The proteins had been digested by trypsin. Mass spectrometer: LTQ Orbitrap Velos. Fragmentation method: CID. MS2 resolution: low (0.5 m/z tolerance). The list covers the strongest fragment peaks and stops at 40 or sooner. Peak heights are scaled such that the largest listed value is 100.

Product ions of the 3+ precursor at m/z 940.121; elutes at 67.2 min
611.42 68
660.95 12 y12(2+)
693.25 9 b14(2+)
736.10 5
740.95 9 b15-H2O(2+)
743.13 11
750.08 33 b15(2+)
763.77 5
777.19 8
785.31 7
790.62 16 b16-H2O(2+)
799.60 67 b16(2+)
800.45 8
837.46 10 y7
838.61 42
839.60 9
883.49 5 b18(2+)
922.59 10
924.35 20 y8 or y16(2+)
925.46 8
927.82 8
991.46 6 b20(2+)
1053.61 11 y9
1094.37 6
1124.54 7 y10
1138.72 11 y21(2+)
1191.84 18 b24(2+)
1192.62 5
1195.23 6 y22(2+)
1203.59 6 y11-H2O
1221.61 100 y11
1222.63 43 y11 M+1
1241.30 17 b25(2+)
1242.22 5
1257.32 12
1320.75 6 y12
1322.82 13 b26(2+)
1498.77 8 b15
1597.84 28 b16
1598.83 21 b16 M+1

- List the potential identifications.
  ADSGVIGGDLSHEFLVPAESGEDVVYR
Confidence in the match: 0.99

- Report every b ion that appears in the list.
  b14, b15, b16, b18, b20, b24, b25 and b26.

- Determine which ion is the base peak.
  The ion y11 gives the peak at m/z 1221.61; it corresponds to the last 11 residues (PAESGEDVVYR), charge 1+.

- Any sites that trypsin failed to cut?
  None.